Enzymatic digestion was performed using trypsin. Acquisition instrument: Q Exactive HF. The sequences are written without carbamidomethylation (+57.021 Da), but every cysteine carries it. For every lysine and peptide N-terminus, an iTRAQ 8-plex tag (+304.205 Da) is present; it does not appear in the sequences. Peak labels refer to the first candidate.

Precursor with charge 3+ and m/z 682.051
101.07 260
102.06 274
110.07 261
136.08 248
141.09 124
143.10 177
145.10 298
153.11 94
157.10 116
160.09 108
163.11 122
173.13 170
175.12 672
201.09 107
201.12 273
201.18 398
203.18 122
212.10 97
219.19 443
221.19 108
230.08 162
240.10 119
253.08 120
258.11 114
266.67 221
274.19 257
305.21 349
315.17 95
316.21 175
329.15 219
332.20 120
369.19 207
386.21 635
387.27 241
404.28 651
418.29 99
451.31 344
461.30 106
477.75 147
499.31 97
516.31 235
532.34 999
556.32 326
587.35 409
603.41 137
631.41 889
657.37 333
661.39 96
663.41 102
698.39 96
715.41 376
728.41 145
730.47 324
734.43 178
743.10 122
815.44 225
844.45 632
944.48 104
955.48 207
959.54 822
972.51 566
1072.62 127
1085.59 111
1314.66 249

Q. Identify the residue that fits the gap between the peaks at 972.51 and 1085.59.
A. Between the peaks lies a gap of 113.08, matching leucine or isoleucine (L/I), for which the residue mass is 113.08.

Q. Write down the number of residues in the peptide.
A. 16 residues in total.

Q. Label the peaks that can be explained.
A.
175.12: y(1)
274.19: y(2)
387.27: y(3)
516.31: y(4)
587.35: y(5)
715.41: y(6)
844.45: y(7)
972.51: y(8)
1085.59: y(9)
1314.66: y(12)
404.28: b(1)
532.34: b(2)
631.41: b(3)
730.47: b(4)
959.54: b(7)
698.39: y(6)-NH3
955.48: y(8)-NH3
477.75: y(8)-H2O++
603.41: a(3)
157.10: int. VG
201.09: int. AE
230.08: int. GGD
240.10: int. QE-H2O
258.11: int. QE
329.15: int. EQA
101.07: immonium Q
102.06: immonium E
305.21: intact tag

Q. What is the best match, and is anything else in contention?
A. VQVVGGDIQEQAEIVR
Confidence: 99%
Close rivals: nothing close